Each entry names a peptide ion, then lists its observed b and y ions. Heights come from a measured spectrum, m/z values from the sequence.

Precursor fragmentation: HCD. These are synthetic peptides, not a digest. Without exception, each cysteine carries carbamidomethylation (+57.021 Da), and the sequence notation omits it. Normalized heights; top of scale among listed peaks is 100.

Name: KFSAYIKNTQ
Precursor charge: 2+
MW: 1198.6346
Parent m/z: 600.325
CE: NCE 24
m/z	INTENSITY	Ion
147.076	54	y(1)
248.124	39	y(2)
276.171	59	b(2)
362.167	19	y(3)
363.203	12	b(3)
434.240	24	b(4)
476.766	3	b(8)^2
490.262	62	y(4)
527.290	40	b(9)^2
597.303	33	b(5)
603.346	45	y(5)
710.387	57	b(6)
766.409	35	y(6)
837.446	22	y(7)
838.482	27	b(7)
924.479	100	y(8)
952.525	14	b(8)
1053.573	26	b(9)
1071.547	84	y(9)

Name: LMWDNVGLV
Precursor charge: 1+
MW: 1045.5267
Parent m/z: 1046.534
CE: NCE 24
m/z	INTENSITY	Ion
431.211	4	b(3)
501.303	10	y(5)
616.330	7	y(6)
660.281	22	b(5)
759.349	100	b(6)
802.409	20	y(7)
816.371	27	b(7)
929.455	73	b(8)

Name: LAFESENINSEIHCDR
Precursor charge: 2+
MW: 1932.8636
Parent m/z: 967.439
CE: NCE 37
m/z	INTENSITY	Ion
175.119	40	y(1)
185.128	42	b(2)
332.197	16	b(3)
450.177	49	y(3)
587.235	86	y(4)
700.320	41	y(5)
916.394	51	y(7)
1030.437	100	y(8)
1143.521	22	y(9)
1257.564	48	y(10)
1386.607	22	y(11)
1473.639	45	y(12)

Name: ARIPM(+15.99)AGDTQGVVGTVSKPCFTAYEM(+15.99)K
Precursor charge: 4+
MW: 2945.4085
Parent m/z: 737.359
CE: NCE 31
m/z	INTENSITY	Ion
147.113	51	y(1)
212.099	14	y(3)^2
228.146	6	b(2)
294.148	23	y(2)
341.230	26	b(3)
465.229	35	b(9)^2
529.258	8	b(10)^2
557.769	100	b(11)^2
581.749	10	y(9)^2
585.318	23	b(5)
586.254	9	y(4)
607.303	40	b(12)^2
645.797	15	y(10)^2
656.355	25	b(6)
681.343	16	b(20)^3
689.312	27	y(11)^2
713.376	14	b(7)
738.847	26	y(12)^2
789.371	27	y(13)^2
817.881	69	y(14)^2
828.403	33	b(8)
867.415	69	y(15)^2
929.451	30	b(9)
945.460	33	y(17)^2
1114.531	52	b(11)
1162.491	64	y(9)
1213.599	19	b(12)

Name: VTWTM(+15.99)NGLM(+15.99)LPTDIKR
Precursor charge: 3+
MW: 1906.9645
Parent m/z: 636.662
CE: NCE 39
m/z	INTENSITY	Ion
175.119	33	y(1)
201.123	16	b(2)
303.214	7	y(2)
365.216	12	y(6)^2
416.298	27	y(3)
495.276	2	y(8)^2
531.325	10	y(4)
580.329	2	y(10)^2
632.373	16	y(5)
729.425	100	y(6)
761.392	1	y(13)^2
806.350	4	b(7)
842.509	23	y(7)
919.434	1	b(8)
989.545	8	y(8)
1159.650	3	y(10)
1273.693	2	y(11)